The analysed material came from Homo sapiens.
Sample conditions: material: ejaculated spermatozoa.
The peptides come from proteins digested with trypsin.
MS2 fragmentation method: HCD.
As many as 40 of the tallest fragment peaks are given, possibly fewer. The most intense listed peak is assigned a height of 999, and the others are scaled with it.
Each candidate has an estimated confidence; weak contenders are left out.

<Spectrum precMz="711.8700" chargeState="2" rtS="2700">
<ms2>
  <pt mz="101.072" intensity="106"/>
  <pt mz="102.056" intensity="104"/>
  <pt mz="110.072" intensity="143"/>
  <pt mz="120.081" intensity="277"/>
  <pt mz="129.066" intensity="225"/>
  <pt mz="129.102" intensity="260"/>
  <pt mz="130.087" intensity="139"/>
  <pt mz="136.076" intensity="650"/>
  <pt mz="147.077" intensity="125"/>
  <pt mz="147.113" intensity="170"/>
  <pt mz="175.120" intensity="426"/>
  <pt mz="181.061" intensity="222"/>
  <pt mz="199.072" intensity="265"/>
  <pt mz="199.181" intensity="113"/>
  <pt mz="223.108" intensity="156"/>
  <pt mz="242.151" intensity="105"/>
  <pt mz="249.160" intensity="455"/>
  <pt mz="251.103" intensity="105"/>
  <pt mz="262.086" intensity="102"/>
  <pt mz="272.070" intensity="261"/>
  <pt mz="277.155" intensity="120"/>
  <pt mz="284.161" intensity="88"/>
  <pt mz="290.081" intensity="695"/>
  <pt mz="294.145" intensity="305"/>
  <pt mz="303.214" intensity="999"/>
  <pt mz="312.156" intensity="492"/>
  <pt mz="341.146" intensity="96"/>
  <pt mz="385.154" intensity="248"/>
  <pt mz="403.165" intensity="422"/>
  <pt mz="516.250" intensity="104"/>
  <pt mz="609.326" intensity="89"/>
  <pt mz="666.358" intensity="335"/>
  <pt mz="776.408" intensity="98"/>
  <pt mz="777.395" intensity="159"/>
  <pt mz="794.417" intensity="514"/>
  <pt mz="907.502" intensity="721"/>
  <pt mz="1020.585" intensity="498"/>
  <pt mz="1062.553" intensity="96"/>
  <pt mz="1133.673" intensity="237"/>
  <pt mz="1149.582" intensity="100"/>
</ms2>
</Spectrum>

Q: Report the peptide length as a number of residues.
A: The peptide has 11 residues.

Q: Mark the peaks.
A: 175.12 y1; 303.21 y2; 666.36 y5; 794.42 y6; 907.50 y7; 1020.59 y8; 1133.67 y9; 290.08 b2; 403.17 b3; 516.25 b4; 776.41 y6-H2O; 777.40 y6-NH3; 272.07 b2-H2O; 385.15 b3-H2O; 102.06 a1; 262.09 a2; 242.15 internal LQ; 101.07 immonium Q; 120.08 immonium F

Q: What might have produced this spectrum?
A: [Acetyl]-SC[Carbamidomethyl]LLLQFTDKR [good]

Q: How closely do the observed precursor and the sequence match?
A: The theoretical value, m/z 711.8741, yields a relative error of -5.8 ppm.

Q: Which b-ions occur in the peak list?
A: b2, b3 and b4.

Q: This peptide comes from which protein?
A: Ras-related protein Rab-2A (RAB2A, P61019), residues 20 to 30; it is shared, with other genes numbering 1.

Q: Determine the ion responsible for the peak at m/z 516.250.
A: Peak m/z 516.250 -> b4: the first 4 residues (SCLL), charge 1+.